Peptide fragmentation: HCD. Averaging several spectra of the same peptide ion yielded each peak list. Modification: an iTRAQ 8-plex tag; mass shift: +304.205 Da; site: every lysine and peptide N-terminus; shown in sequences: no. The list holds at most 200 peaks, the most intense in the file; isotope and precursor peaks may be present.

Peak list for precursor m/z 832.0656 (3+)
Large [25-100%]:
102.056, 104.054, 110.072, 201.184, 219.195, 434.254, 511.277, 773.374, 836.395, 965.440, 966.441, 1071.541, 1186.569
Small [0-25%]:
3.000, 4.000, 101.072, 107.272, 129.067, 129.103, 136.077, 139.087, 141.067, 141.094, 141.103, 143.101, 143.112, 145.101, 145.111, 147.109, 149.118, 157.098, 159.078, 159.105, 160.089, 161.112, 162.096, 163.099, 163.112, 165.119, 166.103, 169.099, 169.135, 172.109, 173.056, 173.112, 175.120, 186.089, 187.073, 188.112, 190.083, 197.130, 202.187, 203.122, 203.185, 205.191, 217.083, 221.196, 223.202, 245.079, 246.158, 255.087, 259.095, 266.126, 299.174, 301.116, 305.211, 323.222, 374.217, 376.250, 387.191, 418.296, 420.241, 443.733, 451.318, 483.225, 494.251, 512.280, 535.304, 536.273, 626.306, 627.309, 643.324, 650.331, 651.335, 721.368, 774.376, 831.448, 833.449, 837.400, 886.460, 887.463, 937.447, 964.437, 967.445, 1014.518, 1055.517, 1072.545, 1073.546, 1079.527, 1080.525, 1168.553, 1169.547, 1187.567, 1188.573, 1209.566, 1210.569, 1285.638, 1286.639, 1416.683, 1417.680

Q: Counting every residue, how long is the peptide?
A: 19 amino acid residues.

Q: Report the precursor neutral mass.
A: With 1.00728 as the proton mass, (m/z − 1.00728) × 3 = 2493.175 Da.

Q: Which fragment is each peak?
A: 175.120 = y1, 246.158 = y2, 374.217 = y3, 511.277 = y4, 626.306 = y5, 773.374 = y6, 387.191 = y6²⁺, 886.460 = y7, 443.733 = y7²⁺, 1014.518 = y8, 1071.541 = y9, 536.273 = y9²⁺, 1186.569 = y10, 1285.638 = y11, 643.324 = y11²⁺, 1416.683 = y12, 434.254 = b1, 535.304 = b2, 650.331 = b3, 721.368 = b4, 836.395 = b5, 965.440 = b6, 1209.566 = b8, 494.251 = y4-NH3, 1168.553 = y10-H2O, 1169.547 = y10-NH3, 937.447 = a6, 159.078 = int(DA-CO), 173.056 = int(N[Deamidated]G), 186.089 = int(GQ), 187.073 = int(DA), 217.083 = int(TD), 245.079 = int(DE), 266.126 = int(HQ), 299.174 = int(GQI), 301.116 = int(N[Deamidated]GQ), 101.072 = immonium Q, 102.056 = immonium E, 104.054 = immonium M, 110.072 = immonium H, 305.211 = tag ion, 512.280 = y4 13C, 627.309 = y5 13C, 651.335 = b3 13C, 774.376 = y6 13C, 837.400 = b5 13C, 887.463 = y7 13C, 966.441 = b6 13C, 967.445 = b6 13C2, 1072.545 = y9 13C, 1073.546 = y9 13C2, 1187.567 = y10 13C, 1188.573 = y10 13C2, 1210.569 = b8 13C, 1286.639 = y11 13C, 1417.680 = y12 13C

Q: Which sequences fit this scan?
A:
1. ETDADEIMVN[Deamidated]GQIFDHQAR [0.99]